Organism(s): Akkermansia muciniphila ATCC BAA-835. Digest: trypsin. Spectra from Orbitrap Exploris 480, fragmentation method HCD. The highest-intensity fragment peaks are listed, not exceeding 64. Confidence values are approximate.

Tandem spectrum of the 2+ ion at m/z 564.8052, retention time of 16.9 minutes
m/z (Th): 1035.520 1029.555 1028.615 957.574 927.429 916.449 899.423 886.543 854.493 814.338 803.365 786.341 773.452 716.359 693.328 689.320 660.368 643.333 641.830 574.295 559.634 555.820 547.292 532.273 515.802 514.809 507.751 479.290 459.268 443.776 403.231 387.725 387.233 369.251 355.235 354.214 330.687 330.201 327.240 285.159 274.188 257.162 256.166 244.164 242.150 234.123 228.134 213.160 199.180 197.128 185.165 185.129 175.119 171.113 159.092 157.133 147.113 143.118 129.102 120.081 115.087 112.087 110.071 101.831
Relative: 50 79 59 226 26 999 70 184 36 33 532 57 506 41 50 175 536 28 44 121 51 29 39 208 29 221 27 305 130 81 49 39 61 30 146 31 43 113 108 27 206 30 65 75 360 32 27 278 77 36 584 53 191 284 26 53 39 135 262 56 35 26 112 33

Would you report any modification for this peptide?
No.

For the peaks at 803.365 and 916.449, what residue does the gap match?
The separation is 113.084, consistent with leucine or isoleucine (L/I) at residue mass 113.084.

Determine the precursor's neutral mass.
1127.596 Da, where the mass equals 2 times (m/z − 1.00728).

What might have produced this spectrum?
VILNDDNAVR - 99%

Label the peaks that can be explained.
175.119 y1 +R | 274.188 y2 +V | 459.268 y4 +NA | 574.295 y5 +D | 689.320 y6 +D | 803.365 y7 +N | 916.449 y8 +L | 213.160 b2 +VI | 257.162 y2-NH3 | 786.341 y7-NH3 | 899.423 y8-NH3 | 185.165 a2 | 112.087 immonium R-NH3

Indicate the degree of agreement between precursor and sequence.
Using the theoretical m/z of 564.8040, one obtains an error of +2.1 ppm.

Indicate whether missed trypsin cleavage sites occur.
No, none.

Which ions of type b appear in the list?
b2.

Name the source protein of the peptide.
DNA gyrase subunit B (gyrB, B2URM5), residues 811 to 820.